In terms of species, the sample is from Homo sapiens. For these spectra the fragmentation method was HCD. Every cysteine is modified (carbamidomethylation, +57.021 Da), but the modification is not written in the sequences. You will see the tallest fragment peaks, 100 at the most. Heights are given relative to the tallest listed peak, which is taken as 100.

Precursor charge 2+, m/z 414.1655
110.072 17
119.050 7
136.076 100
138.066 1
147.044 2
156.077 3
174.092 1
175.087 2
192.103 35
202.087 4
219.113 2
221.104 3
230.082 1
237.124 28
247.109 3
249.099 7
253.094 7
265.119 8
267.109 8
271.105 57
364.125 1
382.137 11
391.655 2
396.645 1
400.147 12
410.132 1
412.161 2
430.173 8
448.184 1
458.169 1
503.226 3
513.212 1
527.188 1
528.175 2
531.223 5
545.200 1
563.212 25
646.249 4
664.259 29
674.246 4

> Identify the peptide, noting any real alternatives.
1. YTYEHD | high, 95%

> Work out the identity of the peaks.
- 271.105: y2
- 400.147: y3
- 563.212: y4
- 664.259: y5
- 265.119: b2
- 253.094: y2-H2O
- 382.137: y3-H2O
- 545.200: y4-H2O
- 646.249: y5-H2O
- 247.109: b2-H2O
- 237.124: a2
- 249.099: EH-H2O internal
- 267.109: EH internal
- 412.161: YEH-H2O internal
- 430.173: YEH internal
- 531.223: TYEH internal
- 110.072: immonium H
- 136.076: immonium Y